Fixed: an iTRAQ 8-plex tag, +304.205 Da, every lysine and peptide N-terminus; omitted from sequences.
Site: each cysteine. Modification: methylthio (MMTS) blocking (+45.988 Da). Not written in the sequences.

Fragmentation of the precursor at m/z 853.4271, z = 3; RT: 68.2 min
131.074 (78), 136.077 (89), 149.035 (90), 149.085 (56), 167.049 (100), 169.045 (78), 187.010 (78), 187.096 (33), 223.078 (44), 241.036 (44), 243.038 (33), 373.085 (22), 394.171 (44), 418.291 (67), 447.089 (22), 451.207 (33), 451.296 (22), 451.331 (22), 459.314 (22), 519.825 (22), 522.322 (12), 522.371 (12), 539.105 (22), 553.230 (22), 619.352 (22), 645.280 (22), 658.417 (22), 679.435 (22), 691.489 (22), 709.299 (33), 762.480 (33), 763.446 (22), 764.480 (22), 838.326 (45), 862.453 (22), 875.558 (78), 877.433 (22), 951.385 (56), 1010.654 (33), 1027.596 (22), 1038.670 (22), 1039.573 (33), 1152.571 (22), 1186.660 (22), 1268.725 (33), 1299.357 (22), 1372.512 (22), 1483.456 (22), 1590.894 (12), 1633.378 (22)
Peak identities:
838.326 y6
418.291 b1
762.480 b5
875.558 b6
645.280 y5-CH4SO
1268.725 b9-H2O
136.077 imm. Y
Hits:
* LATTALYFTYSALEEEM[Oxidation]ER (confidence 60%)
* other (confidence 40%)
Precursor neutral mass: 2557.259 Da

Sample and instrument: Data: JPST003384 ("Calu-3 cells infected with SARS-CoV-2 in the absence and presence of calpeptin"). Species of origin: Homo sapiens. Conditions of this sample: strain: Calu-3; material: cells. Protease used: trypsin. Measurements were performed with TripleTOF 5600 as the instrument.